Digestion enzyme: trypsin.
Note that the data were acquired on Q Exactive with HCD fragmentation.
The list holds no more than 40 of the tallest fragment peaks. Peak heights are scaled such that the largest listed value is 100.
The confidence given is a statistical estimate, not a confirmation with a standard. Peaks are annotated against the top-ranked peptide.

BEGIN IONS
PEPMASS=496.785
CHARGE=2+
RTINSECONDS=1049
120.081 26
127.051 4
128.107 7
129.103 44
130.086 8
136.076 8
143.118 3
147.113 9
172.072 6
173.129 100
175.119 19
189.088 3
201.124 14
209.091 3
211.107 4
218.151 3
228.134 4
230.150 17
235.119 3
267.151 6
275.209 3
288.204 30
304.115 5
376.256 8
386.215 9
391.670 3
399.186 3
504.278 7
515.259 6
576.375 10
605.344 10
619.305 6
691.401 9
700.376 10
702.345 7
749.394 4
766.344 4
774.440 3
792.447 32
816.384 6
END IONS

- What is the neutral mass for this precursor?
  A neutral mass of 991.555 Da follows from (m/z − 1.00728) × 2.

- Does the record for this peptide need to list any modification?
  None to report.

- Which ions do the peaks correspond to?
  147.113  y1 +K
275.209  y2 +K
376.256  y3 +T
576.375  y5 +SI
691.401  y6 +D
792.447  y7 +T
201.124  b2 +SI
129.103  y1-H2O
130.086  y1-NH3
774.440  y7-H2O
399.186  b4-H2O
173.129  a2
230.150  internal TK
304.115  internal TDS

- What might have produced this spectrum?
  SITDSITKK, 99%